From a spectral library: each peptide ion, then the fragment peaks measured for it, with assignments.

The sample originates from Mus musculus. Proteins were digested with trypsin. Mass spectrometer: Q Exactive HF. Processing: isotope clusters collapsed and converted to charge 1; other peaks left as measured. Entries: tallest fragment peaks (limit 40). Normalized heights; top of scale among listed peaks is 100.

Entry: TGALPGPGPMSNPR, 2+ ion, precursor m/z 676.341
143.12=3; 145.10=6; 147.11=2; 155.08=2 = internal PG; 159.08=7 = b2; 171.11=1; 173.09=10; 175.12=1 = y1; 185.09=2; 185.17=1;
201.09=1; 203.10=3; 230.11=27 = b3; 231.10=3; 244.13=2; 272.17=2 = y2; 298.18=1; 309.16=2 = internal PGPG; 315.20=4 = a4; 343.20=2 = b4;
351.17=3; 489.34=2; 588.41=1; 625.84=2; 701.34=4 = y6; 735.48=1; 758.36=3 = y7; 855.41=24 = y8; 864.52=2; 912.44=13 = y9;
944.45=2; 979.55=5; 1009.49=100 = y10; 1108.59=5; 1121.57=3; 1122.57=4 = y11; 1123.51=1; 1179.63=17; 1181.49=2; 1351.71=11
Certainty: high, 99%

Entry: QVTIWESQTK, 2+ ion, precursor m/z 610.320
147.11=24 = y1; 157.10=8; 169.10=9; 171.11=14; 172.07=12; 175.12=15; 182.13=11; 183.11=31; 187.14=26; 200.14=50 = a2;
201.12=9; 210.12=10 = b2-H2O; 228.13=25 = b2; 239.09=11; 299.06=15; 300.16=9; 311.17=11 = b3-H2O; 312.16=11 = b3-NH3; 355.07=65; 365.22=31;
430.24=11; 463.25=20 = y4; 521.31=40; 546.29=9 = y9^2; 555.29=26; 592.30=25 = y5; 631.79=9; 723.38=26; 749.42=71; 778.37=100 = y6;
807.40=12; 820.43=93; 877.48=11; 917.48=89; 944.49=39; 992.50=74 = y8; 1020.55=18; 1121.58=12; 1201.62=50; 1413.73=15
Certainty: high, 99%

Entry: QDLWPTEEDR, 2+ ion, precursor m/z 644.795
159.09=18 = W immonium; 175.12=10 = y1; 177.10=3; 198.09=3; 199.18=15; 205.10=3; 226.08=7 = b2-H2O; 227.17=10; 244.09=16 = b2; 290.15=4 = y2;
299.17=4; 304.17=4; 339.17=7 = b3-H2O; 340.15=3 = b3-NH3; 357.18=26 = b3; 419.19=3 = y3; 440.26=12; 493.77=3; 497.25=4; 498.23=2;
526.23=5 = b4-NH3; 543.31=2; 568.36=3; 630.31=20; 639.39=5; 649.28=4 = y5; 710.43=6; 728.32=4 = y6-H2O; 729.31=2 = y6-NH3; 746.33=100 = y6;
760.38=3; 777.38=30; 788.43=11; 857.50=7; 878.40=6; 932.41=18 = y7; 986.54=6; 1045.50=9 = y8; 1254.65=3; 1270.57=15
Certainty: high, 99%

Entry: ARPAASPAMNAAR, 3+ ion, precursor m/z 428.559
141.10=10; 145.10=3; 147.11=6; 169.10=9; 173.13=11; 175.12=18 = y1; 208.95=11; 211.12=6 = b2-NH3; 215.14=7; 228.15=4 = b2;
244.17=28; 274.19=35; 317.19=7 = y3; 341.22=100; 342.64=12; 396.24=6 = b4; 414.21=5 = y4-NH3; 431.24=28 = y4; 439.28=4 = a5; 456.25=10;
456.74=10; 467.27=11 = b5; 499.25=5; 526.31=13 = a6; 536.29=24 = b6-H2O; 554.31=52 = b6; 562.28=40 = y5; 579.26=3; 581.33=22; 614.28=5;
629.31=3; 633.32=27 = y6; 694.40=5 = a8; 711.30=8; 722.40=16 = b8; 729.31=62; 730.37=21 = y7; 838.32=4; 855.51=21; 856.33=17
Certainty: high, 99%

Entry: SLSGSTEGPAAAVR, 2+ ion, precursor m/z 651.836
144.06=3; 163.78=4; 173.13=72 = a2; 175.12=4 = y1; 190.02=4; 194.70=5; 201.12=43 = b2; 212.10=7; 215.25=4; 244.13=12;
250.38=5; 262.15=4; 263.20=4; 315.13=8; 327.17=9 = b4-H2O; 345.18=6 = b4; 345.22=14 = y3; 348.22=4; 375.09=5; 394.38=5;
506.71=5; 514.25=8; 584.35=34 = y6; 626.28=6; 641.37=100 = y7; 729.53=8; 757.21=6; 770.41=58 = y8; 871.46=40 = y9; 958.50=11 = y10;
985.19=6; 1015.52=27 = y11; 1102.55=70 = y12; 1201.49=6
Certainty: high, 99%